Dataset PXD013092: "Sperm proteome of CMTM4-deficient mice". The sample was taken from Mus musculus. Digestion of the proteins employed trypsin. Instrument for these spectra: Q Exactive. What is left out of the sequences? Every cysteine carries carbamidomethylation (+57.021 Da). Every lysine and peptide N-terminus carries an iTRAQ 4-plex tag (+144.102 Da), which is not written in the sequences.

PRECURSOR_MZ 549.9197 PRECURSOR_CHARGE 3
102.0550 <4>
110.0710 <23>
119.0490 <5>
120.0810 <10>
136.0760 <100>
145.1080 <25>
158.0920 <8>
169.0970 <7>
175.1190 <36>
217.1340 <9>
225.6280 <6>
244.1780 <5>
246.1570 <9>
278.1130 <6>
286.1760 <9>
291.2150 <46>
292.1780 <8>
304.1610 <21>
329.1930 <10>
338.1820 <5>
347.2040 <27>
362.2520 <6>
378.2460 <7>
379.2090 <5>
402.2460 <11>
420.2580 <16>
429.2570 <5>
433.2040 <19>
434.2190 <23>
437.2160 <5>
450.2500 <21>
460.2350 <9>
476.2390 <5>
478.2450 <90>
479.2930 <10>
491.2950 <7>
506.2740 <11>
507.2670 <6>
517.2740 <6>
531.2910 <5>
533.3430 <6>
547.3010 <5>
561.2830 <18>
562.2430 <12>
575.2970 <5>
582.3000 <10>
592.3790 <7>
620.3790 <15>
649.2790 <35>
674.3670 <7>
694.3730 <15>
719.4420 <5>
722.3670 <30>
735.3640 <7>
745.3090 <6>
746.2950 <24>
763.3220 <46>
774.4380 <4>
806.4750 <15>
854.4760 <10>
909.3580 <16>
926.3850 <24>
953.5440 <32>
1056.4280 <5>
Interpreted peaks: immonium Y 136.0760 | b3 478.2450 | y6 763.3220 | y1 175.1190 | y5 649.2790 | b5 722.3670 | b2 347.2040 | whole tag 145.1080 | y7 926.3850 | y6-NH3 746.2950 | a3 450.2500 | y2 304.1610 | y3 433.2040 | y7-NH3 909.3580 | a5 694.3730 | y4 562.2430 | immonium F 120.0810 | b2-H2O 329.1930 | b1 246.1570 | b3-H2O 460.2350 | y1-NH3 158.0920 | y6-H2O 745.3090 | internal YN 278.1130 | b4 575.2970 | y8-NH3 1056.4280 | a4 547.3010 | immonium E 102.0550
Putative peptide: TTMPFYNSEEER [0.99]
Modifications: only the fixed ones; Elemental formula: C68[13C]3H106N17[15N]O25S; Calculated mass: 1646.7368 Da; Matched intensity: 62%; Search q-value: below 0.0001; Taxon: Mus musculus; Neutral mass: 1646.737 Da